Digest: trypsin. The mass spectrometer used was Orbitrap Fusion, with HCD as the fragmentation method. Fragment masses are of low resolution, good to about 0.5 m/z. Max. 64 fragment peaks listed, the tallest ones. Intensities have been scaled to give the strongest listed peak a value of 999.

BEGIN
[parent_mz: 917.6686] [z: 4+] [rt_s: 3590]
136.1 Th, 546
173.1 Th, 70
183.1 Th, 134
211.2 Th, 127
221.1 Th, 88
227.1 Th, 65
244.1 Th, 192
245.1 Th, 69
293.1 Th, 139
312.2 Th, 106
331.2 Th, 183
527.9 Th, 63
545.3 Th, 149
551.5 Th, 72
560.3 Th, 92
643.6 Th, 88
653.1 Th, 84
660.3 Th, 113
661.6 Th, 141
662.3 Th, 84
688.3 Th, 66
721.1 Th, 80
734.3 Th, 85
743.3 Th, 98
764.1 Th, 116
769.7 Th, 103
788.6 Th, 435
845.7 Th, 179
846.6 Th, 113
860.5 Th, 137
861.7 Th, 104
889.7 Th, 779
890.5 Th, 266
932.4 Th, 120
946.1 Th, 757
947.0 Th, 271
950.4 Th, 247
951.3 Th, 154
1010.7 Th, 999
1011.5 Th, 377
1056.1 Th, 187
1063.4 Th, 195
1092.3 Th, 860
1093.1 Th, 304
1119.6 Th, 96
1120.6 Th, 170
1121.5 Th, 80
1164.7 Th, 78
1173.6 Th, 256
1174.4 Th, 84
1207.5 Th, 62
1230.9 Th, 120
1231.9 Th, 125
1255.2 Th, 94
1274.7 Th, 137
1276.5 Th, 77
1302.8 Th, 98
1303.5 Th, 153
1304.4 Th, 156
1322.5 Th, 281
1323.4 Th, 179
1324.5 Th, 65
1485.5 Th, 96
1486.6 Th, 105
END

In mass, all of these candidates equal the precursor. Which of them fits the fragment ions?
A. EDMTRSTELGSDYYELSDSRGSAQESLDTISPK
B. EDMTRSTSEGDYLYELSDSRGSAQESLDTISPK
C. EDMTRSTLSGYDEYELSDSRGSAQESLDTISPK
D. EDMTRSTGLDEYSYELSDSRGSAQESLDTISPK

A (EDMTRSTELGSDYYELSDSRGSAQESLDTISPK). Tally of matched b and y ions: 27 for A, 16 for B, 17 for C and 16 for D.

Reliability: confident, 99%
What each peak is: 1010.7 = y19++, 1092.3 = y20++, 889.7 = y17++, 946.1 = y18++ or b16++, 136.1 = imm Y, 788.6 = y15++, 1322.5 = b12, 1173.6 = y21++, 950.4 = b8, 1063.4 = b9, 244.1 = y2, 331.2 = y3, 1323.4 = b12 iso1, 1120.6 = b10, 1304.4 = b12-H2O, 951.3 = b8 iso1, 1303.5 = y24++, 545.3 = y5, 860.5 = y8, 1274.7 = y23++, 932.4 = b8-H2O, 660.3 = y6, 1486.6 = b13 iso1, 743.3 = b13++, 1485.5 = b13, 662.3 = b12++, 1121.5 = b10 iso1, 1164.7 = y21-H2O++, 1276.5 = b23++, 1207.5 = b11